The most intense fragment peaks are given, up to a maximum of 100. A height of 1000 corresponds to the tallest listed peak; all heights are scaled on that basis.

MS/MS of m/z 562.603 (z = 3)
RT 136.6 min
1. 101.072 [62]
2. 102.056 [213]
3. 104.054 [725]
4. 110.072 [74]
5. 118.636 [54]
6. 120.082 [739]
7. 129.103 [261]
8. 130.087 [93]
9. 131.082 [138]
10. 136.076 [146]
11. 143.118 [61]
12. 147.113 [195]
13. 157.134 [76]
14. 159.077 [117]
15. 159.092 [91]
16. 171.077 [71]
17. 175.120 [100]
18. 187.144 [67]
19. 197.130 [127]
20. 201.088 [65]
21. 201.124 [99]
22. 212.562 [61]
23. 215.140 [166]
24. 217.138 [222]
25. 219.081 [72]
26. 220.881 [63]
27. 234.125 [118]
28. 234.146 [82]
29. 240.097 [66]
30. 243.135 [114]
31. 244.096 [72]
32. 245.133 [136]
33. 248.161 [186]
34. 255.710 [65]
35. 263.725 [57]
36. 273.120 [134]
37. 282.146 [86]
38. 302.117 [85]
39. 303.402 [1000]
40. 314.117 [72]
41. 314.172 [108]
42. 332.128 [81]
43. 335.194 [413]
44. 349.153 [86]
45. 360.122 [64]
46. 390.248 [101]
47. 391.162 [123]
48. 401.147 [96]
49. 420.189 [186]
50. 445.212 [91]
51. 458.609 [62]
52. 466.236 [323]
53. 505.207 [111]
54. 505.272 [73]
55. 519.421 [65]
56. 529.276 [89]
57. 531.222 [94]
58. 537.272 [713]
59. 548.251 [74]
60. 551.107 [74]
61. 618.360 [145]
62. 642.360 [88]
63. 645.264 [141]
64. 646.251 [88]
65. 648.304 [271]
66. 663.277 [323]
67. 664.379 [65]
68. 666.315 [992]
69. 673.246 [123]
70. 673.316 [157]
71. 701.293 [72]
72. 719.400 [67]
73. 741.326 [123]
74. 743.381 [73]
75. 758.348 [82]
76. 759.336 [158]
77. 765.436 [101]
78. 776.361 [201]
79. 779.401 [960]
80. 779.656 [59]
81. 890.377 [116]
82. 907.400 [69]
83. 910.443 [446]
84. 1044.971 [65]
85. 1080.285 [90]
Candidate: ASNFQDLMLEAMSTK [99%]
Modified residues: none | Theoretical neutral mass: 1684.7800 Da | Share of listed intensity explained: 69% | Bond coverage: 13 of 14 | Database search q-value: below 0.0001 | Protein match: SAM50-like protein CG7639 (CG7639, Q9V784) | Residues: 51-65 | Organism: Drosophila melanogaster | Order not shown by the fragments: A1-S2
Peak labels: immonium Q 101.072, immonium E 102.056, immonium M 104.054, immonium F 120.082, y1-H2O+ 129.103, y1-NH3+ 130.087, a2+ 131.082, y1+ 147.113, b2+ 159.077, EA internal 201.088, LE-CO internal 215.140, LM-CO internal 217.138, MS internal 219.081, LE internal 243.135, QD internal 244.096, LM internal 245.133, y2+ 248.161, b3+ 273.120, EAM-H2O internal 314.117, LEA internal 314.172, EAM internal 332.128, y3+ 335.194, SNF internal 349.153, FQD internal 391.162, b4+ 420.189, MLEA internal 445.212, y4+ 466.236, NFQD internal 505.207, b5-NH3+ 531.222, y5+ 537.272, b5+ 548.251, b6-H2O+ 645.264, b6-NH3+ 646.251, y6-H2O+ 648.304, b6+ 663.277, y6+ 666.315, b7-H2O+ 758.348, b7-NH3+ 759.336, b7+ 776.361, y7+ 779.401, b8-NH3+ 890.377, b8+ 907.400, y8+ 910.443

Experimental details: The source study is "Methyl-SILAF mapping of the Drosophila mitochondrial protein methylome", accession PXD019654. The sample is from Drosophila melanogaster. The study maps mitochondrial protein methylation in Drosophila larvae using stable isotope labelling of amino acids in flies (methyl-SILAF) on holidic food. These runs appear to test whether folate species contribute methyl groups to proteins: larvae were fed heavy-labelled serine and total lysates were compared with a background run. Digestion was done with trypsin. The fragments were produced by HCD.